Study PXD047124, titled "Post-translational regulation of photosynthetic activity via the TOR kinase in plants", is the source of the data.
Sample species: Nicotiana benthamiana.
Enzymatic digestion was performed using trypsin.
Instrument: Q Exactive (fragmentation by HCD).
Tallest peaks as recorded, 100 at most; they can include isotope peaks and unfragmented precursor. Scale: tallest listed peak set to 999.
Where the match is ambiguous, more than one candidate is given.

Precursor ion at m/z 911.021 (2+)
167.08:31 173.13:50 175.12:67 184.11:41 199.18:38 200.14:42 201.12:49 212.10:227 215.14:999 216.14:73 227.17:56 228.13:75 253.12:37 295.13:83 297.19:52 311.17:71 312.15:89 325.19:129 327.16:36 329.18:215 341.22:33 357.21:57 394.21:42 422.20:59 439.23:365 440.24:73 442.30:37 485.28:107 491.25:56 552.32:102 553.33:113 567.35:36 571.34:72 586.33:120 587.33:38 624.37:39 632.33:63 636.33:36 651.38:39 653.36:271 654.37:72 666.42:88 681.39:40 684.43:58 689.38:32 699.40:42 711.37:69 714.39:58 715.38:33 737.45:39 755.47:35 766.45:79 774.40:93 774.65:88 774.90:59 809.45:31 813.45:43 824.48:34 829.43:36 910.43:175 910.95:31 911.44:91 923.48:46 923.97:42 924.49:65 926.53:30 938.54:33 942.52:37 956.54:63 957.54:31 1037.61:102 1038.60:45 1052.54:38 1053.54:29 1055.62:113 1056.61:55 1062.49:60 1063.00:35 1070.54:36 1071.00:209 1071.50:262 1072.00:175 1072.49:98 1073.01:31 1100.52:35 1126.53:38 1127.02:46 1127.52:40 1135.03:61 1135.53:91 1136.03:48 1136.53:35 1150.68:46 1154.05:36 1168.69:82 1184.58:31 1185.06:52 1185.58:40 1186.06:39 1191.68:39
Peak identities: 215.14 = y2 +PV, 329.18 = y3 +N, 653.36 = y6 +PNI, 766.45 = y7 +L, 227.17 = b2 +LL, 571.34 = b6, 684.43 = b7 +I, 755.47 = b8 +A, 956.54 = b11 +SGG, 1168.69 = b13 +VL, 311.17 = y3-18, 312.15 = y3-17, 636.33 = y6-17, 553.33 = b6-18, 666.42 = b7-18, 737.45 = b8-18, 824.48 = b9-18, 938.54 = b11-18, 1150.68 = b13-18, 199.18 = a2, 325.19 = internal LPN, 357.21 = internal LSGV, 439.23 = internal PNIN, 216.14 = y2 isotope, 654.37 = y6 isotope, 957.54 = b11 isotope
First choice: LLSGVTIASGGVLPNINPV [good]
Modified residues: none; Calculated monoisotopic mass: 1820.0407 Da; Share of listed intensity explained: 41%; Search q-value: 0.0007; Precursor neutral mass: 1820.027 Da; Termini: one end was not made by the enzyme; Order taken from the database: S3-T6, S9-G11, P14-I16, P18-V19